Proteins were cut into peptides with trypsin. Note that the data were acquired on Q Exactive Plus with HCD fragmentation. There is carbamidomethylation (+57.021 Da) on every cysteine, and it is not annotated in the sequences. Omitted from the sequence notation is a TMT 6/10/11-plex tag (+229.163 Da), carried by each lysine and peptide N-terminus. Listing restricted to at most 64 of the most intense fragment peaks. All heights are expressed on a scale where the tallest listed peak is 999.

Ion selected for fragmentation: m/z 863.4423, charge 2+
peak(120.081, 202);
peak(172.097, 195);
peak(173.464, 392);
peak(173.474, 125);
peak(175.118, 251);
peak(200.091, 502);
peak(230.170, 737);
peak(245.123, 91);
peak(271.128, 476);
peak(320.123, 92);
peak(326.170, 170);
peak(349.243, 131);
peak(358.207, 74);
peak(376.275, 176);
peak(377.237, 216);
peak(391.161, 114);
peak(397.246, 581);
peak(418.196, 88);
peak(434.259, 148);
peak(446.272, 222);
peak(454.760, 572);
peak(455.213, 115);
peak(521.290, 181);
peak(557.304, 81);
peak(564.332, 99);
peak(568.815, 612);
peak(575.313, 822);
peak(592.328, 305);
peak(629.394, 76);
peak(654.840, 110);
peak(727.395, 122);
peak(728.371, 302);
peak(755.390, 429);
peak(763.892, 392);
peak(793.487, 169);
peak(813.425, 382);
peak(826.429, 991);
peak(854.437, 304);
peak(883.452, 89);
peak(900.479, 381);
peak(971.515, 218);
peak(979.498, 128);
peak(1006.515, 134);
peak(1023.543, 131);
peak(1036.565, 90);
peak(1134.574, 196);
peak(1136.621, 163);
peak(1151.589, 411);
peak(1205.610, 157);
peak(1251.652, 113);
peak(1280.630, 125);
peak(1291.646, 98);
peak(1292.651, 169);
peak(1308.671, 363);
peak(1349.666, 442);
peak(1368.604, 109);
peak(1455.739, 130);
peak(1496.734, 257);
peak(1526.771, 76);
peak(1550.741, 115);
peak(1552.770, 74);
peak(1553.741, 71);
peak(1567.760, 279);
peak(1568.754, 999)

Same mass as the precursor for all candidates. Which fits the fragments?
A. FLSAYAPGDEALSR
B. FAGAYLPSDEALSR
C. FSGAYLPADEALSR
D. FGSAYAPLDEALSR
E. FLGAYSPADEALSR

Option D. b and y ions matched to peaks: 8 for A, 8 for B, 14 for C, 18 for D and 8 for E.

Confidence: highly likely
Assigned peaks: y1 175.118, y4 446.272, y5 575.313, y8 900.479, y9 971.515, y10 1134.574, y11 1205.610, y12 1292.651, y13 1349.666, b1 377.237, b2 434.259, b3 521.290, b4 592.328, b5 755.390, b6 826.429, b8 1036.565, b9 1151.589, b10 1280.630, y2-NH3 245.123, y3-NH3 358.207, y5-H2O 557.304, y8-NH3 883.452, a1 349.243, a4 564.332, a5 727.395, internal-PLD 326.170, internal-PLDE 455.213, Imm-F 120.081, cleaved tag 230.170